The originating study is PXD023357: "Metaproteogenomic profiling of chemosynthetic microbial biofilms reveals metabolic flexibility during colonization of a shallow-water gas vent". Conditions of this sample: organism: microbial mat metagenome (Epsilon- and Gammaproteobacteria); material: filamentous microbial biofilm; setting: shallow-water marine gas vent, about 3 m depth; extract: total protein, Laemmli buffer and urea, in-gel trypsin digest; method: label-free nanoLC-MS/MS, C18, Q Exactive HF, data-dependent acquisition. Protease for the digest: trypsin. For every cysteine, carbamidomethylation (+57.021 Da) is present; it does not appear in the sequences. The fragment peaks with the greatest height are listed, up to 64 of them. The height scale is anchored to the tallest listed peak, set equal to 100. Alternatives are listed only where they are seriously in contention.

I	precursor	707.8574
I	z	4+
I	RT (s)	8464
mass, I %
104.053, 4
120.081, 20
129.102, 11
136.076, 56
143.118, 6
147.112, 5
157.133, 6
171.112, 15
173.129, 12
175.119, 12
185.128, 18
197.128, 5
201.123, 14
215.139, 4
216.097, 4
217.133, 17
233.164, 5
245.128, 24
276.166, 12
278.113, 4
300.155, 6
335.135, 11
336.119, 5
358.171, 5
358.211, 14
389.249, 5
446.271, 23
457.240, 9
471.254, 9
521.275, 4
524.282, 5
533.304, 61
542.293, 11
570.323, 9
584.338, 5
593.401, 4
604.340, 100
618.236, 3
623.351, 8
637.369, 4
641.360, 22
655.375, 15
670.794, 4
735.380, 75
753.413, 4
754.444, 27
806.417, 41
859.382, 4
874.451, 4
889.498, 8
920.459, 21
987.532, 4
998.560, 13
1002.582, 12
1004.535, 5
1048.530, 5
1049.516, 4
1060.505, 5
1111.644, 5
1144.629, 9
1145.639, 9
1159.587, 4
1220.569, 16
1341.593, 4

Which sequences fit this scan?
#1 LAISQAAVPFIYGNYGDQNAMASGITR [secure, 99%]

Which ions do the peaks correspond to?
104.053 imm M, 120.081 imm F, 136.076 imm Y, 143.118 int. AV-CO, 157.133 a2, 171.112 int. AV, 173.129 int. IS-CO, 175.119 y1, 185.128 b2, 197.128 int. VP, 201.123 int. IS, 215.139 int. IT, 216.097 int. SQ, 217.133 int. PF-CO, 245.128 int. PF, 276.166 y2, 278.113 int. NY, 335.135 int. YGN, 336.119 int. YGD, 358.171 int. SQAA, 358.211 int. PFI, 389.249 y3, 446.271 y4, 521.275 int. PFIY, 533.304 y5, 584.338 b6, 604.340 y6, 637.369 b7-H2O, 655.375 b7, 735.380 y7, 754.444 b8, 806.417 y8, 859.382 y16++, 920.459 y9, 998.560 b10, 1111.644 b11, 1220.569 y12

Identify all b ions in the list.
b2, b6, b7, b8, b10 and b11.

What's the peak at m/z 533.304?
Identity of m/z 533.304: y5 - the last 5 residues (SGITR), charge 1+.

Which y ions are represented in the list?
y1, y2, y3, y4, y5, y6, y7, y8, y9, y12 and y16.

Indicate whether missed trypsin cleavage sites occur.
Missed sites: 0.